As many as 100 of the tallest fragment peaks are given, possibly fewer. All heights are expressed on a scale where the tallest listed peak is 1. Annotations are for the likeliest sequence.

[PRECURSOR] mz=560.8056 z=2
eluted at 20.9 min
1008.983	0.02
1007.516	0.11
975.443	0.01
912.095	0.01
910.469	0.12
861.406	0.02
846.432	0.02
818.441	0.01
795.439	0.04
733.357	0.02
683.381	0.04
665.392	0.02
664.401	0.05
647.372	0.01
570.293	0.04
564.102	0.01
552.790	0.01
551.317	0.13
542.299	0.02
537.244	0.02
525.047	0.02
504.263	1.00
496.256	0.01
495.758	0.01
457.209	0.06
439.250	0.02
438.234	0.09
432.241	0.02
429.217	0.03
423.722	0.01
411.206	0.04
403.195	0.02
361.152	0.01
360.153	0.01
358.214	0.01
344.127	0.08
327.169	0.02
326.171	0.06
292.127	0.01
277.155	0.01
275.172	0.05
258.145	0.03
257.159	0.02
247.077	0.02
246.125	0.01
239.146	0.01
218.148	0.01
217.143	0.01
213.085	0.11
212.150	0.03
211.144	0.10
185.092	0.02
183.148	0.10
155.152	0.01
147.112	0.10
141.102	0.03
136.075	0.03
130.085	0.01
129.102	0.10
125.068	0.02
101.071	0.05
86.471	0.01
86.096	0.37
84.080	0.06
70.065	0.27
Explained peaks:
y1 +K 147.112
y2 +Q 275.172
y3 +Y 438.234
y4 +L 551.317
y5 +I 664.401
y6 +M 795.439
y7 +D 910.469
y8 +P 1007.516
y8(2+) 504.263
b2 +LP 211.144
b3 +D 326.171
b4 +M 457.209
b5 +I 570.293
b6 +L 683.381
b7 +Y 846.432
y1-18 129.102
y1-17 130.085
y2-18 257.159
y2-17 258.145
y5-17 647.372
y8-17(2+) 495.758
a2 183.148
a4 429.217
a5 542.299
a7 818.441
PD-28 internal 185.092
PD internal 213.085
LY internal 277.155
YQ internal 292.127
PDM internal 344.127
MIL internal 358.214
PDMILY internal 733.357
imm. P 70.065
imm. K-17 84.080
imm. L/I 86.096
imm. Q 101.071
imm. Y 136.075
b2 13C 212.150
y8-17(2+) 13C 496.256
Putative peptide: LPDMILYQK, probability 0.99
PTMs: none | Monoisotopic mass: 1119.5998 Da | Error: -2.8 ppm | Cleavages seen: 8 of 8 | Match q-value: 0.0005 | Observed mass: 1119.597 Da | Stretches of unproven order: none

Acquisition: The digesting enzyme was trypsin. The spectra were recorded with CID fragmentation.